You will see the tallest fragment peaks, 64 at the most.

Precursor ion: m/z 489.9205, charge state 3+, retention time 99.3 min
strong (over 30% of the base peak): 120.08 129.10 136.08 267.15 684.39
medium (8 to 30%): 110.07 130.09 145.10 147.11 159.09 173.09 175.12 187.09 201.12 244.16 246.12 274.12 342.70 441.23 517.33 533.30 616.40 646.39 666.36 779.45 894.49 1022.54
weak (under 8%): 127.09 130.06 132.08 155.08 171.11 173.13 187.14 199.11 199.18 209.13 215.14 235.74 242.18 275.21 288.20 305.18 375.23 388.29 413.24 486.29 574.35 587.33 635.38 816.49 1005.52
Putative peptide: ATSWQDYVEIKK (0.99)
Mods: none | Bonds covered: 8 of 11 | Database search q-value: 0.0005 | Protein: S-formylglutathione hydrolase (YJL068C, P40363) | Position in protein: 259-270 | Order not shown by the fragments: A1-T2, S3-W4, D6-Y7
Marked peaks: 147.11: y1 | 275.21: y2 | 388.29: y3 | 517.33: y4 | 616.40: y5 | 894.49: y7 | 1022.54: y8 | 173.09: b2 | 129.10: y1-H2O | 130.09: y1-NH3 | 1005.52: y8-NH3 | 155.08: b2-H2O | 145.10: a2 | 136.08: imm. Y | 159.09: imm. W

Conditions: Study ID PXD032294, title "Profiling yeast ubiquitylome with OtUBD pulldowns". Species of origin: Saccharomyces cerevisiae. Experimental condition: material: whole cell lysate, affinity pulldown eluate; medium: YPD; time: mid-exponential phase. The protein sample was treated with trypsin for digestion. These spectra were measured on Q Exactive.